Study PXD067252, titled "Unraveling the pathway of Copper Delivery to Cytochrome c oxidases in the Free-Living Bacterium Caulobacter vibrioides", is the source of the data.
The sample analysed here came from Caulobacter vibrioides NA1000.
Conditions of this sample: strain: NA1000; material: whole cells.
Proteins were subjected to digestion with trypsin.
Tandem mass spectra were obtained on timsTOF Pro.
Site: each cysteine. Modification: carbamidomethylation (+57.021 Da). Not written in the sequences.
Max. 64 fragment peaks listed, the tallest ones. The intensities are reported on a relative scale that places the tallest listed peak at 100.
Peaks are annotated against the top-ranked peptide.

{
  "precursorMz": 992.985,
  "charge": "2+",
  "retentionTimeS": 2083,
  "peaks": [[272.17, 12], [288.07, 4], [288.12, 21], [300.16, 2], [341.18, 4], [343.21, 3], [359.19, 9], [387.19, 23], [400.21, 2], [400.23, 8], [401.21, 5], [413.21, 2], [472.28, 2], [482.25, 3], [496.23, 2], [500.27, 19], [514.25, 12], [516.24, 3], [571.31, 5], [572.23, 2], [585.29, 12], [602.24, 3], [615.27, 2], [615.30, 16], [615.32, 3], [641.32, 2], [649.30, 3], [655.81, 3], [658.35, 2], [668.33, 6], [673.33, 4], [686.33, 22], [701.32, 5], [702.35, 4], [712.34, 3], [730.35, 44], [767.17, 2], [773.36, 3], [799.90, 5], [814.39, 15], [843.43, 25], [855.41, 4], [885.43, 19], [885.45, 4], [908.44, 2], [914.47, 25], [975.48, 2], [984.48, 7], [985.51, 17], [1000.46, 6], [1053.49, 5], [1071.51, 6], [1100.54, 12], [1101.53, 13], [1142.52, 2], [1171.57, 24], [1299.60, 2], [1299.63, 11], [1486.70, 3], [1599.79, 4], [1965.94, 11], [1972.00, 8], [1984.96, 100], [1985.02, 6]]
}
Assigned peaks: 272.17 = y2; 343.21 = y3; 400.23 = y4; 673.33 = y7; 730.35 = y8; 843.43 = y9; 914.47 = y10; 985.51 = y11; 1100.54 = y12; 1171.57 = y13; 1299.63 = y14; 799.90 = y17²⁺; 288.12 = b3; 387.19 = b4; 500.27 = b5; 615.30 = b6; 686.33 = b7; 814.39 = b8; 885.43 = b9; 1000.46 = b10; 1071.51 = b11; 1142.52 = b12; 712.34 = y8-H2O; 641.32 = y14-H2O²⁺; 482.25 = b5-H2O; 668.33 = b7-H2O; 1053.49 = b11-H2O; 472.28 = a5; 984.48 = precursor-NH3²⁺; 1984.96 = precursor; 300.16 = internal-LDA; 1101.53 = y12 13C
Assignment: TDAVLDAQADAALGSADGAPR (very strong)
Modified residues: none
Molecular formula: C81H133N25O33
Calculated mass: 1983.9498 Da
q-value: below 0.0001
Source protein: TetR-family transcriptional regulator (CCNA_02691, A0A0H3CAH4)
Precursor neutral mass: 1983.955 Da